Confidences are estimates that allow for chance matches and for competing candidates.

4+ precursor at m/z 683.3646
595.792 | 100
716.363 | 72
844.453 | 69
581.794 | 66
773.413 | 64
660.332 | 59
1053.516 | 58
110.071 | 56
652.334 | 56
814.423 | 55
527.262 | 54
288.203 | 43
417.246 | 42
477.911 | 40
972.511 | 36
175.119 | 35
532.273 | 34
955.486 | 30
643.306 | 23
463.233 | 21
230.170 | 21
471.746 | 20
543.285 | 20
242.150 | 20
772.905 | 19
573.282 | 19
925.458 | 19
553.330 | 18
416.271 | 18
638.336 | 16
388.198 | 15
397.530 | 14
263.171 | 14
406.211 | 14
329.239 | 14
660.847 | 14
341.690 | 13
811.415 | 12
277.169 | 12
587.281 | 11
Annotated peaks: 175.119 = y1 +R, 288.203 = y2 +L, 417.246 = y3 +E, 532.273 = y4 +D, 660.332 = y5 +Q, 773.413 = y6 +L, 844.453 = y7 +A, 972.511 = y8 +Q, 329.239 = b1 +[TMT6plex]-V, 416.271 = b2 +S, 553.330 = b3 +H, 277.169 = b3(2+), 341.690 = b4(2+) +E, 811.415 = b5 +E, 406.211 = b5(2+), 925.458 = b6 +N, 463.233 = b6(2+), 1053.516 = b7 +Q, 527.262 = b7(2+), 595.792 = b8(2+) +H, 397.530 = b8(3+), 652.334 = b9(2+) +L, 716.363 = b10(2+) +Q, 477.911 = b10(3+), 772.905 = b11(2+) +L, 643.306 = y5-NH3, 955.486 = y8-NH3, 587.281 = b8-NH3(2+), 814.423 = b12-H2O(2+), 242.150 = internal-LQ, 110.071 = Imm-H, 230.170 = tag ion
Peptide: [TMT6plex]-VSHEENQHLQLTIQALQDELR (confidence 0.99)
Chemical formula: C114[13C]4H193N34[15N]O39; Share of listed intensity explained: 86%; Cleavages seen: 19 of 20; Protein: ERC protein 2 (Erc2, Q6PH08); Neutral mass: 2729.429 Da; Residues whose order the peaks leave open: T12-I13

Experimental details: The analysed material came from Mus musculus. The sample: strain: C57BL/6J background; material: hippocampus; time: postnatal day 20; extract: total proteome (phospho-enrichment flow-through), high-pH reversed-phase fraction; tmt mix: 5 control and 5 Ndr1/2 double knockout hippocampi; fraction: high-pH fraction 4. Digestion of the proteins employed trypsin. Recorded with HCD fragmentation (instrument: Orbitrap Eclipse).